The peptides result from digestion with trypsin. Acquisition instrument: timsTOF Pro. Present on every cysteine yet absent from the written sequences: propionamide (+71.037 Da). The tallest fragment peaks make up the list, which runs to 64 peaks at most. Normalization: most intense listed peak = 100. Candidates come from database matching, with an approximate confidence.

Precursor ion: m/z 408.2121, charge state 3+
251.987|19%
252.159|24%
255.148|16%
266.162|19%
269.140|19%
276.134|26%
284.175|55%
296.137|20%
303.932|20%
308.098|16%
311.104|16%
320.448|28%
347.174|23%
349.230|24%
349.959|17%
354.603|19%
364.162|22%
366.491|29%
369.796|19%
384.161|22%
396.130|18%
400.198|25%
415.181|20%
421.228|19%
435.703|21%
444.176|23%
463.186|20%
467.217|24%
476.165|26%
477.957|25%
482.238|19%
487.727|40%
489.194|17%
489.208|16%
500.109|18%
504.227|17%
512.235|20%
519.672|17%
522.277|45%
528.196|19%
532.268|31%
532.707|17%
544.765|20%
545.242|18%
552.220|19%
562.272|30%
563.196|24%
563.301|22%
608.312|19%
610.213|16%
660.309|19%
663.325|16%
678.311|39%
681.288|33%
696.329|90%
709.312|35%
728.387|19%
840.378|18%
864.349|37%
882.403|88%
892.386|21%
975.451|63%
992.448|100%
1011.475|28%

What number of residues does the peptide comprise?
Peptide length = 9 residues.

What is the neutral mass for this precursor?
(m/z − 1.00728) × 3 = 1221.614 Da.

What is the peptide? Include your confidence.
VIQWCTHHK
P(correct): 99%

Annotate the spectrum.
266.16 y2-H2O | 284.18 y2 | 421.23 y3 | 522.28 y4 | 562.27 y8++ | 678.31 y5-H2O | 696.33 y5 | 882.40 y6 | 992.45 y7-H2O

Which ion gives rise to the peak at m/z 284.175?
It is y2 at m/z 284.175: the last 2 residues (HK), charge 1+.